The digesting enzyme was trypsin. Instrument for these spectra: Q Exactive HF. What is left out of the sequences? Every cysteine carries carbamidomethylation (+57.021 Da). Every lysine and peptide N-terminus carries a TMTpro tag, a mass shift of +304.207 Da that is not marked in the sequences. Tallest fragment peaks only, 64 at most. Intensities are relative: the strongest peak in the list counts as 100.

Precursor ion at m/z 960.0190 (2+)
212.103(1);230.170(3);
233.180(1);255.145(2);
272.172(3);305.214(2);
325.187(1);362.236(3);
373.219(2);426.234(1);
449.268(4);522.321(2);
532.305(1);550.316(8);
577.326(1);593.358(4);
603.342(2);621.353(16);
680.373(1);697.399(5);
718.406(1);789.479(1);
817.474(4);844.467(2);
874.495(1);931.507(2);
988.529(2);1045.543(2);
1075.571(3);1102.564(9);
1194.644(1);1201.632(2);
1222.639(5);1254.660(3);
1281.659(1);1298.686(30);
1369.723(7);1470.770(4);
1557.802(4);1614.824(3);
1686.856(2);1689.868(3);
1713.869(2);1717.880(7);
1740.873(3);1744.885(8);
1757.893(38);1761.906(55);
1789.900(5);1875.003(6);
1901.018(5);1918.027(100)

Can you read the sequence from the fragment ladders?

With a charge of 2+, the precursor at m/z 960.0190 amounts to 1918.023 Da as a neutral molecule.

The y series is read from the C-terminus and starts from water plus a proton (19.018):
y2 272.172: +253.154 = a gap consistent with P + R
y3 373.219: +101.047 = T
y ion 697.399: +324.180 = a gap (residues unknown)
y ion 844.467: +147.068 = F
y ion 1045.543: +201.076 = a gap consistent with N + S
y ion 1102.564: +57.021 = G
y ion 1201.632: +99.068 = V
y ion 1298.686: +97.054 = P
y ion 1369.723: +71.037 = A
y ion 1470.770: +101.047 = T
y ion 1557.802: +87.032 = S
Step from the final y ion to the whole peptide (MH+): 361.23 = G with the terminal +304.21

b ladder as read from the N-terminus, with a proton (1.007) as the base:
b1 362.236: +361.229 = G with the terminal +304.21
b2 449.268: +87.032 = S
b3 550.316: +101.048 = T
b4 621.353: +71.037 = A
b5 718.406: +97.053 = P
b6 817.474: +99.068 = V
b7 874.495: +57.021 = G
b ion 988.529: +114.034 = tentatively N, or G + G
b ion 1075.571: +87.042 = S
b ion 1222.639: +147.068 = F

Combined: GSTAPVG{114.034}SF{324.180}T{253.154}. These steps give only the mass of each gap.

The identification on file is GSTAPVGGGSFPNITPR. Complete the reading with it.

GG weighs 114.043, for the gap of 114.034.
PNI weighs 324.180, for the gap of 324.180.
PR weighs 253.154, for the gap of 253.154.
The peptide's calculated mass is 1918.023 Da.

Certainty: 0.99
Annotation: 255.15 is y2-NH3, 272.17 is y2, 305.21 is whole tag, 325.19 is int. PNI, 362.24 is b1, 373.22 is y3, 426.23 is int. PNIT, 449.27 is b2, 522.32 is a3, 532.31 is b3-H2O, 550.32 is b3, 593.36 is a4, 603.34 is b4-H2O, 621.35 is b4, 680.37 is y6-NH3, 697.40 is y6, 718.41 is b5, 789.48 is a6, 817.47 is b6, 844.47 is y7, 874.50 is b7, 988.53 is b9, 1045.54 is y10, 1075.57 is b10, 1102.56 is y11, 1194.64 is a11, 1201.63 is y12, 1222.64 is b11, 1281.66 is y13-NH3, 1298.69 is y13, 1369.72 is y14, 1470.77 is y15, 1557.80 is y16